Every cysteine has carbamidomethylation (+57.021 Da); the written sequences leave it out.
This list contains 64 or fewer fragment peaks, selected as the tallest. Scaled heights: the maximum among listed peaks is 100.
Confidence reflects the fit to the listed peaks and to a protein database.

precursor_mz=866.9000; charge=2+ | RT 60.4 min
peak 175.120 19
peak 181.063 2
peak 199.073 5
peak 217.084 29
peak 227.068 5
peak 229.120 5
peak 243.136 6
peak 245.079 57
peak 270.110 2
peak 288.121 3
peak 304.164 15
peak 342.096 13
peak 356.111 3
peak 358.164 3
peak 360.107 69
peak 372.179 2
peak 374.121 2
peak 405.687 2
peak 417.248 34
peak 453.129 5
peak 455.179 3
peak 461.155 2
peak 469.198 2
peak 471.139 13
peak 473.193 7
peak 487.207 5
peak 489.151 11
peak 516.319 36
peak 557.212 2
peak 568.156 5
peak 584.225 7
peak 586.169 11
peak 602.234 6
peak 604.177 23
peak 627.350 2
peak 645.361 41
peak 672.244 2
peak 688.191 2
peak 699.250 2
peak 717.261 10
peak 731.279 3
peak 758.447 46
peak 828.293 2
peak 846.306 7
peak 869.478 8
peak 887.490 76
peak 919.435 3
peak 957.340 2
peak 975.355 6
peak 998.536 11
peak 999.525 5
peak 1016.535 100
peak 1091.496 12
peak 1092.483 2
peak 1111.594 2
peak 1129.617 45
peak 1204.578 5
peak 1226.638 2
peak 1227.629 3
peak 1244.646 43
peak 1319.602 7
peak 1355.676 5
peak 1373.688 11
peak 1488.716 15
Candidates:
  DEDEDLEELEVLER: 99%
Chemical formula: C71H113N17O33; Error: +9.7 ppm; Bond coverage: 12 of 13; From protein: Reticulon-4 (RTN4, Q9NQC3); Protein positions: 44-57; Taxon: Homo sapiens; Measured neutral mass: 1731.785 Da; Residues whose order the peaks leave open: D1-E2
Peak assignments:
peak 175.120 19 y1
peak 181.063 2 none
peak 199.073 5 none
peak 217.084 29 a2
peak 227.068 5 b2-H2O
peak 229.120 5 internal DL
peak 243.136 6 internal LE
peak 245.079 57 b2
peak 270.110 2 none
peak 288.121 3 none
peak 304.164 15 y2
peak 342.096 13 b3-H2O
peak 356.111 3 internal EDE-H2O
peak 358.164 3 internal EDL
peak 360.107 69 b3
peak 372.179 2 internal LEE
peak 374.121 2 internal EDE
peak 405.687 2 none
peak 417.248 34 y3
peak 453.129 5 none
peak 455.179 3 none
peak 461.155 2 a4
peak 469.198 2 none
peak 471.139 13 b4-H2O
peak 473.193 7 internal DEDL
peak 487.207 5 internal EDLE
peak 489.151 11 b4
peak 516.319 36 y4
peak 557.212 2 none
peak 568.156 5 none
peak 584.225 7 none
peak 586.169 11 b5-H2O
peak 602.234 6 none
peak 604.177 23 b5
peak 627.350 2 y5-H2O
peak 645.361 41 y5
peak 672.244 2 none
peak 688.191 2 none
peak 699.250 2 b6-H2O
peak 717.261 10 b6
peak 731.279 3 none
peak 758.447 46 y6
peak 828.293 2 b7-H2O
peak 846.306 7 b7
peak 869.478 8 y7-H2O
peak 887.490 76 y7
peak 919.435 3 none
peak 957.340 2 b8-H2O
peak 975.355 6 b8
peak 998.536 11 none
peak 999.525 5 none
peak 1016.535 100 y8
peak 1091.496 12 none
peak 1092.483 2 none
peak 1111.594 2 none
peak 1129.617 45 y9
peak 1204.578 5 none
peak 1226.638 2 y10-H2O
peak 1227.629 3 y10-NH3
peak 1244.646 43 y10
peak 1319.602 7 none
peak 1355.676 5 y11-H2O
peak 1373.688 11 y11
peak 1488.716 15 y12

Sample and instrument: The specimen is from Homo sapiens. Fragmentation method: HCD.